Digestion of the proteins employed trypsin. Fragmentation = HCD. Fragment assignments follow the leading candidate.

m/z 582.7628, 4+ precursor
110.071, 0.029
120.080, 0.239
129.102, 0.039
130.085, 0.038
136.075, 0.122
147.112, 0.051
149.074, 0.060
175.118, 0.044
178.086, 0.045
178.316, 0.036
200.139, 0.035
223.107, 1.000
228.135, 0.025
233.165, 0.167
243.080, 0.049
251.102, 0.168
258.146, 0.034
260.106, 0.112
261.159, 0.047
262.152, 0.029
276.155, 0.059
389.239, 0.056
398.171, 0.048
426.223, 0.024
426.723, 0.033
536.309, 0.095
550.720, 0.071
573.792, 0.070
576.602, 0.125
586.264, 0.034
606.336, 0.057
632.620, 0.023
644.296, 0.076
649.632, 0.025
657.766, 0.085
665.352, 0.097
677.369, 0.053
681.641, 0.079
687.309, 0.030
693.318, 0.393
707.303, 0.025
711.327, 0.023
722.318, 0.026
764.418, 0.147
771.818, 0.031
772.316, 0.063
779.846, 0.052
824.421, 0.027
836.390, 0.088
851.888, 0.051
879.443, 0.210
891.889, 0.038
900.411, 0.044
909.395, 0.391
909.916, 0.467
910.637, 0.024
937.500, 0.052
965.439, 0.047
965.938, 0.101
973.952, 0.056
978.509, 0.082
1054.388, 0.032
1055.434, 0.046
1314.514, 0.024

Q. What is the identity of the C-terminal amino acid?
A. Lysine (K).

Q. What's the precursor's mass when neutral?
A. 2327.022 Da, which is the difference m/z − 1.00728 multiplied by 4.

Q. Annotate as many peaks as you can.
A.
y1 +K	147.112
y2 +E	276.155
y3 +L	389.239
y4 +F	536.309
y5 +E	665.352
y6 +V	764.418
y7 +D	879.443
y8 +V	978.509
y14 2+	851.888
y15 2+ +D	909.395
y16 2+ +I	965.938
y16 3+	644.296
y17 3+ +F	693.318
b2 +SY	251.102
b3 +F	398.171
y1-H2O	129.102
y1-NH3	130.085
y2-H2O	258.146
a2	223.107
internal FI-CO	233.165
internal FI	261.159
imm(F)	120.080
imm(Y)	136.075

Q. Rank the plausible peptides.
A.
1) SYFIDCSRM[Oxidation]QCVDVEFLEK (confidence 0.99)

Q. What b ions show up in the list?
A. b2 and b3.

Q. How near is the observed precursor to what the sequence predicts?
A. From the calculated m/z, 582.7641, an error of -2.2 ppm follows.

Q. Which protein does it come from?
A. Clu domain-containing protein (FGENESH: predicted gene_2.689, A0A0K3C7H3, Rhodotorula toruloides), residues 741 to 759 (shared; other genes: 2).

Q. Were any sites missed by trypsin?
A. Yes, 1: after R8.